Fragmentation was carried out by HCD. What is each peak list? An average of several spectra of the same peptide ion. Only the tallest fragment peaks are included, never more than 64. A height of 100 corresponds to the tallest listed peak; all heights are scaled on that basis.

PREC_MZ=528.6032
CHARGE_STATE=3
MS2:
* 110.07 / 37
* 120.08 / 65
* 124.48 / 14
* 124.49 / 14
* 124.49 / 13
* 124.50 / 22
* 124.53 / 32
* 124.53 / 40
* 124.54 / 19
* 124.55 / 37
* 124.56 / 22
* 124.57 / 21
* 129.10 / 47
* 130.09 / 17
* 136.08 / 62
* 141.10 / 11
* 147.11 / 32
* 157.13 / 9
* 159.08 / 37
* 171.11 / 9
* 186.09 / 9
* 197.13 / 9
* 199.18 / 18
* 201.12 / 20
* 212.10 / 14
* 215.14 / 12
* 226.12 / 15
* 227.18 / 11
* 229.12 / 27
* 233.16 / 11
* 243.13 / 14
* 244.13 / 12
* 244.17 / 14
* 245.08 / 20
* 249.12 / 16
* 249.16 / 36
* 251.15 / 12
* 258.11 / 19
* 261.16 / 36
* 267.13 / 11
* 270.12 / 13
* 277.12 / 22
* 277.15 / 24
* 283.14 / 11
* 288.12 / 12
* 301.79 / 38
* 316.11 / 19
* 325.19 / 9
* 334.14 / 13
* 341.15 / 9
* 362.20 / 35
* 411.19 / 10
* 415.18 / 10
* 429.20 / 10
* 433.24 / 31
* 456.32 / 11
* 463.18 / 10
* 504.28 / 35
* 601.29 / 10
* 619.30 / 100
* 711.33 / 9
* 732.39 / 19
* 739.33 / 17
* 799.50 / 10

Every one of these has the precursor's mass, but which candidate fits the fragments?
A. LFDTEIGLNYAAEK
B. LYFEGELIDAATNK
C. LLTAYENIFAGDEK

Pick B, LYFEGELIDAATNK. Compare the matched b and y ions: 3 for A, 9 for B and 2 for C.

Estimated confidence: 99%
Fragment matches:
immonium F: 120.08
y1-H2O: 129.10
y1-NH3: 130.09
immonium Y: 136.08
y1: 147.11
y2-NH3: 244.13
a2: 249.16
internal DAA: 258.11
y2: 261.16
b2: 277.15
internal EGE: 316.11
internal FEG: 334.14
y3: 362.20
internal EGEL: 429.20
y4: 433.24
internal FEGE: 463.18
y5: 504.28
y6-H2O: 601.29
y6: 619.30
a6: 711.33
y7: 732.39
b6: 739.33